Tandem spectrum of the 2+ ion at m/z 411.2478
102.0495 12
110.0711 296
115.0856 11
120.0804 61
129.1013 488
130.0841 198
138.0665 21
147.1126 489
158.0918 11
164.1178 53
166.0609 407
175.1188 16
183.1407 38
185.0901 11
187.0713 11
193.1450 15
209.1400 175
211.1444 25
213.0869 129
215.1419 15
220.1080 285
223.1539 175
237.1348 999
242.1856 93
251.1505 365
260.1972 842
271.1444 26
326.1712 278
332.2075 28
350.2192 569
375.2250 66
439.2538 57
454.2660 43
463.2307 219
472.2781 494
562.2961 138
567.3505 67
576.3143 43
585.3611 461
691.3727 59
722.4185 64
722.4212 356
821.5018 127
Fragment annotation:
110.0711  imm. H
129.1013  y1-H2O
130.0841  y1-NH3
147.1126  y1
209.1400  a2
211.1444  int LP
213.0869  int PD
223.1539  int HL-CO
237.1348  b2
242.1856  y2-H2O
251.1505  int HL
260.1972  y2
326.1712  int LPD
332.2075  b3-H2O
350.2192  b3
375.2250  y3
439.2538  int LPDL
454.2660  y4-H2O
463.2307  int HLPD
472.2781  y4
562.2961  b5
567.3505  y5-H2O
585.3611  y5
722.4185  y6
Candidate: VHLPDLK
How sure: confident
Alternatives: none found
Chemical formula: C38H64N10O10
Theoretical neutral mass: 820.4807 Da
Error: +0.4 ppm
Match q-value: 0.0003
Precursor neutral mass: 820.481 Da
Residues the ladder does not order: none

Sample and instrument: Enzyme: trypsin.